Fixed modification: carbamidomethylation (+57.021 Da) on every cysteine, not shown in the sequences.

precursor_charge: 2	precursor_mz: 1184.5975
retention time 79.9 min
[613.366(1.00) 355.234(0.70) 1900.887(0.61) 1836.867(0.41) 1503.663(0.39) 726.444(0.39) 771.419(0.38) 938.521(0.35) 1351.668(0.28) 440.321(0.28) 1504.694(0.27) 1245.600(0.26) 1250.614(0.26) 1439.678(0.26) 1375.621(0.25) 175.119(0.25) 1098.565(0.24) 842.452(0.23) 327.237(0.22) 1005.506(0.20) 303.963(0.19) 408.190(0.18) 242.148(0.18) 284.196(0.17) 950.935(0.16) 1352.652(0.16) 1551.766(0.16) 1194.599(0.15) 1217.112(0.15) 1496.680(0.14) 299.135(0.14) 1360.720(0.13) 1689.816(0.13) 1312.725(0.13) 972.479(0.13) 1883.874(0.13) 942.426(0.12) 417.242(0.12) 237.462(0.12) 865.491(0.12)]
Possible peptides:
#1 AILGLPNSVEEM[Oxidation]CPDIPVLER (confidence 0.98)
Formula: C102H170N26O34S2 | Monoisotopic mass: 2367.1814 Da | Intensity explained: 58% | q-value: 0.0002 | Protein's organism: Mus musculus | Neutral mass: 2367.180 Da | Order not shown by the fragments: A1-G4, P6-V9, P14-D15, P17-V18, L19-E20
Labelled peaks: y5+ 613.366, b4+ 355.234, y16+ 1900.887, y16-CH4SO+ 1836.867, y12+ 1503.663, y6+ 726.444, y8+ 938.521, y10+ 1245.600, y12-CH4SO+ 1439.678, y1+ 175.119, y9+ 1098.565, a4+ 327.237, internal ILG 284.196, y16++ 950.935, internal PNS 299.135, y16-NH3+ 1883.874, y16-NH3++ 942.426, y3+ 417.242

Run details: Sampled organism(s): Mus musculus. The enzyme used for digestion was trypsin. The fragmentation method was HCD, and the measurements were made on Q Exactive HF.